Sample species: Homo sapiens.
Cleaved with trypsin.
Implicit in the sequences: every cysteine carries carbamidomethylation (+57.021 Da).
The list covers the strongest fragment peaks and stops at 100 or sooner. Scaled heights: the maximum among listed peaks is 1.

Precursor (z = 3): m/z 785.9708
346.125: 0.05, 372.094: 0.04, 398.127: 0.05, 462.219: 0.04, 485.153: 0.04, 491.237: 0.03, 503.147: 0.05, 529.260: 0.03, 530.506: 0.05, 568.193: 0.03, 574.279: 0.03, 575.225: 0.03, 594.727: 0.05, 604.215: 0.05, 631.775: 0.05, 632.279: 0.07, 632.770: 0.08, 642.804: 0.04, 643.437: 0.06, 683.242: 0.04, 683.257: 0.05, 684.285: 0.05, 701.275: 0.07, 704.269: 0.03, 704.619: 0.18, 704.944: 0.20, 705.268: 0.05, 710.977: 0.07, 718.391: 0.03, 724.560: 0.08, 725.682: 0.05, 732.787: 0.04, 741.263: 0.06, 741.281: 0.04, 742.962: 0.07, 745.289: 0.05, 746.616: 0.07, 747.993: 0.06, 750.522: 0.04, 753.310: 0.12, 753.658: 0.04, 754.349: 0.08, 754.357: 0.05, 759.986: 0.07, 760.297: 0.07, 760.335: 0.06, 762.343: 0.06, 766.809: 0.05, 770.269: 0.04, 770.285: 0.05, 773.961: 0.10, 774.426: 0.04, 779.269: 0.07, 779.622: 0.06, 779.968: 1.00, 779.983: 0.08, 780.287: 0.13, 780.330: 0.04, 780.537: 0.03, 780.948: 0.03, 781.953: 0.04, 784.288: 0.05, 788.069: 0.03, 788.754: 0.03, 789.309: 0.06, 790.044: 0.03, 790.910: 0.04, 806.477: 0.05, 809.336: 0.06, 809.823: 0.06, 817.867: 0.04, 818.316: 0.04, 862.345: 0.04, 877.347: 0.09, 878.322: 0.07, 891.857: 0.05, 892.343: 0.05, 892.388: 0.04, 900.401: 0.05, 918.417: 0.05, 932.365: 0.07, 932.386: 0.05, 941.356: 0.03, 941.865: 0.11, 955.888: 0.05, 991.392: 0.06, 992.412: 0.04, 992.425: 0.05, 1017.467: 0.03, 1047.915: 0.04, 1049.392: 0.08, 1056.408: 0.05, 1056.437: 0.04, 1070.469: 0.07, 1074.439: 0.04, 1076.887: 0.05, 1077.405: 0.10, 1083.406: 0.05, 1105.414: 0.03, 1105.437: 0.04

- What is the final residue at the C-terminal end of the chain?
  Lysine, i.e. K.

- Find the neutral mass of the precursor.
  With 1.00728 as the proton mass, (m/z − 1.00728) × 3 = 2354.891 Da.

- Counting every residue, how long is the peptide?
  17 residues in total.

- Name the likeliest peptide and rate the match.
  EDTEEHHLRDY(ph)FEQY(ph)GK (99%)

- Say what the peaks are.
  346.125 -> b3, 575.225 -> y4, 604.215 -> b5, 631.775 -> b10++, 683.242 -> y9++, 704.269 -> y5, 741.263 -> b6, 753.310 -> p-H3PO4+++, 779.968 -> p-H2O+++, 780.287 -> p-NH3+++, 818.316 -> b12-NH3++, 878.322 -> b7, 932.365 -> y13-H2O++, 941.356 -> y13++, 991.392 -> b8, 1047.915 -> y15-NH3++, 1056.408 -> y15++, 1076.887 -> b15++, 1105.414 -> b16++

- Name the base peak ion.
  m/z 779.968 is identified as p-H2O+++, representing the whole peptide after loss of water.

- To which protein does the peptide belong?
  Heterogeneous nuclear ribonucleoprotein A1 (HNRNPA1, P09651), residues 114 to 130 (other genes whose proteins hold it: 2).

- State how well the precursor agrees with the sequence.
  Theoretical m/z = 785.9700, thus error = +1.0 ppm.

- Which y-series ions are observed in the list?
  y4, y5, y9, y13 and y15.